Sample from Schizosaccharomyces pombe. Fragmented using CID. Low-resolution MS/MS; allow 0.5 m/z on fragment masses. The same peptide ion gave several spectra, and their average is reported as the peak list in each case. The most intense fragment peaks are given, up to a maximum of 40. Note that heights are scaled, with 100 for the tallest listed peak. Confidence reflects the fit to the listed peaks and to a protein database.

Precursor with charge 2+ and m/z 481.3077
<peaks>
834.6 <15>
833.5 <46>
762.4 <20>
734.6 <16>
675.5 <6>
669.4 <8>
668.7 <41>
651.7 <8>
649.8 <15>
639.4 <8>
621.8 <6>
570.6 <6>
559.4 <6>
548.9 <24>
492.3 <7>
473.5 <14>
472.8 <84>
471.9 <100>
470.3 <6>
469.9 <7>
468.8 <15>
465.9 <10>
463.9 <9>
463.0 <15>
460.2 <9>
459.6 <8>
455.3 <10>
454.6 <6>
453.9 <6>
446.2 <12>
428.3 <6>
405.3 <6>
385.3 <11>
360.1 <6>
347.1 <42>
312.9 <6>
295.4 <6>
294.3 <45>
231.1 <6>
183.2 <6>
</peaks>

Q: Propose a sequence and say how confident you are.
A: KAILIEFK
Confidence: 95%

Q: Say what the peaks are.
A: y2+ 294.3 | y6+ 762.4 | y7+ 833.5 | b6+ 668.7 | y3-H2O+ 405.3 | b2-NH3+ 183.2 | b6-NH3+ 651.7 | precursor-H2O++ 471.9 | y7+ M+1 834.6

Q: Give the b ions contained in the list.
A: b6.